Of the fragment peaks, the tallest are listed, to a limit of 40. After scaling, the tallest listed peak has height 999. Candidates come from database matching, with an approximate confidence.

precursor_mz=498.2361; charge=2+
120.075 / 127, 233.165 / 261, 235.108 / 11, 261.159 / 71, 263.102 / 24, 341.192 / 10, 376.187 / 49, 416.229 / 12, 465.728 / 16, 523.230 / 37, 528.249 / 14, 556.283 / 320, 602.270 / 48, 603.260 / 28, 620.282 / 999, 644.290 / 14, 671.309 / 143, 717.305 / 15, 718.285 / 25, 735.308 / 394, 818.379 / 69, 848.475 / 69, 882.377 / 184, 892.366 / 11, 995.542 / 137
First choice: LFDPSRNM(ox)
P(correct): 75%
Also possible: IFDPSRNM(ox) [25%]
I/L variants: identical fragment masses.
Precursor neutral mass: 994.458 Da
Ions assigned for the leading candidate:
120.075 / 127 "unassigned", 233.165 / 261 "a2", 235.108 / 11 "int. FD-CO", 261.159 / 71 "b2", 263.102 / 24 "int. FD", 341.192 / 10 "int. PSR", 376.187 / 49 "b3", 416.229 / 12 "unassigned", 465.728 / 16 "unassigned", 523.230 / 37 "y4", 528.249 / 14 "unassigned", 556.283 / 320 "y5-CH4SO", 602.270 / 48 "y5-H2O", 603.260 / 28 "y5-NH3", 620.282 / 999 "y5", 644.290 / 14 "unassigned", 671.309 / 143 "y6-CH4SO", 717.305 / 15 "y6-H2O", 718.285 / 25 "y6-NH3", 735.308 / 394 "y6", 818.379 / 69 "y7-CH4SO", 848.475 / 69 "unassigned", 882.377 / 184 "y7", 892.366 / 11 "unassigned", 995.542 / 137 "unassigned"

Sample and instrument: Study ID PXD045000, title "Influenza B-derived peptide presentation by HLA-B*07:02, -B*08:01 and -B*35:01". Source organism: Homo sapiens. Conditions of this sample: strain: C1R.B*35:01; material: B-lymphoblastoid cells; genotype: transfected with HLA-B*35:01; treatment: uninfected; extract: HLA class I peptides immunopurified with W6/32 antibody; fraction: pool 4. Prep note: protease digestion skipped. Acquired on Q Exactive.